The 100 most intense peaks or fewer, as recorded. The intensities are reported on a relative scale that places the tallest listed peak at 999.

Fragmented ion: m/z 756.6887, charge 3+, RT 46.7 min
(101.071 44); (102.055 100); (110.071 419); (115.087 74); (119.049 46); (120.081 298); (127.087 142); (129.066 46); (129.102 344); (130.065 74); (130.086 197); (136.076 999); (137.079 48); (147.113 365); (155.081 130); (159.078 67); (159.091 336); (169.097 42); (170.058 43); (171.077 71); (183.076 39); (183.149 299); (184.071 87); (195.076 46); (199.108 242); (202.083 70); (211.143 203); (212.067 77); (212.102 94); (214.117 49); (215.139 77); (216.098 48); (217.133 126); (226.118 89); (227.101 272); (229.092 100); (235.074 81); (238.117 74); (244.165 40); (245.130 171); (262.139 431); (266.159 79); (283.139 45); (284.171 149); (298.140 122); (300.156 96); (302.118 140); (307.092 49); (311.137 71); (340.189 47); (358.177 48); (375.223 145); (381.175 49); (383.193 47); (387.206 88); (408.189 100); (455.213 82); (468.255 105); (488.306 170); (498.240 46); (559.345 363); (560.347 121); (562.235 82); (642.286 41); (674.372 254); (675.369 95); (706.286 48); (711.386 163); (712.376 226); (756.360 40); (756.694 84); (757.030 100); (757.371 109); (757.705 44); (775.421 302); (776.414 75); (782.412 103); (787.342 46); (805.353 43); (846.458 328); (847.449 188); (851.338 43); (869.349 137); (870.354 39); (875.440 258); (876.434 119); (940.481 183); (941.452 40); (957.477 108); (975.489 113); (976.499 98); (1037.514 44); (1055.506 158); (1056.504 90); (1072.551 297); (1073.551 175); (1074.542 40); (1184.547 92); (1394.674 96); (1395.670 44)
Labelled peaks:
147.11	y(1) +K
262.14	y(2) +D
375.22	y(3) +I
488.31	y(4) +L
559.35	y(5) +A
155.08	b(2) +GP
302.12	b(3) +M[+15.9949]
562.24	b(5) +IM[+15.9949]
706.29	b(7) +SG
869.35	b(8) +Y
129.10	y(1)-H2O
130.09	y(1)-NH3
957.48	y(9)-NH3
238.12	b(3)-CH4SO
498.24	b(5)-CH4SO
642.29	b(7)-CH4SO
805.35	b(8)-CH4SO
851.34	b(8)-H2O
127.09	a(2)
298.14	internal PEA
358.18	internal PM[+15.9949]I
102.06	imm E
136.08	imm Y
137.08	imm Y iso1
560.35	y(5) iso1
870.35	b(8) iso1
Candidate sequences: {"GPM[+15.9949]IM[+15.9949]SGYVNDPEATNALIDK": 0.99}
Mods: oxidation on M3 and oxidation on M5
Formula: C96H154N24O35S2
Theoretical neutral mass: 2267.0450 Da
Precursor error: -0.3 ppm
Share of listed intensity explained: 34%
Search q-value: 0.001
Measured neutral mass: 2267.044 Da
Order not fixed by the main ion series: G1-P2, I4-M5, S6-G7, V9-N16

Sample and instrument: Digestion of the proteins employed trypsin. Instrument = Q Exactive; fragmentation = HCD.